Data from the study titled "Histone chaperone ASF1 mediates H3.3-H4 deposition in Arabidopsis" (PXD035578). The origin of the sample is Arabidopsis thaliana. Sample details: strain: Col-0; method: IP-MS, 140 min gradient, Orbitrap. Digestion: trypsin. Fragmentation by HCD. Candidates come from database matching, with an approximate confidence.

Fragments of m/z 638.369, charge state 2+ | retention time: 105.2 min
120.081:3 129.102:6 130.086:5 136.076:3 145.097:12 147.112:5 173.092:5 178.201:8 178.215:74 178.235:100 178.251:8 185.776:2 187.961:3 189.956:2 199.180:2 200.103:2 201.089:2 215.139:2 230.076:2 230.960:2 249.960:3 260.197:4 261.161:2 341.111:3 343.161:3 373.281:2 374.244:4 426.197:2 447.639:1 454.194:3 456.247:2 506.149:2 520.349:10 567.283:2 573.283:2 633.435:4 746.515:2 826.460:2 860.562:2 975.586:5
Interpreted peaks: y1 (147.112), y2 (260.197), y3 (373.281), y4 (520.349), y5 (633.435), y6 (746.515), y7 (860.562), y8 (975.586), b2 (173.092), y1-H2O (129.102), y1-NH3 (130.086), a2 (145.097), Imm-F (120.081)
What it could be:
  TAQDNLIFLIK: very strong, 99%
Formula: C59H98N14O17; Monoisotopic mass: 1274.7234 Da; Intensity explained: 21%; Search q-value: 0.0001; Observed mass: 1274.723 Da; Residues the ladder does not order: T1-A2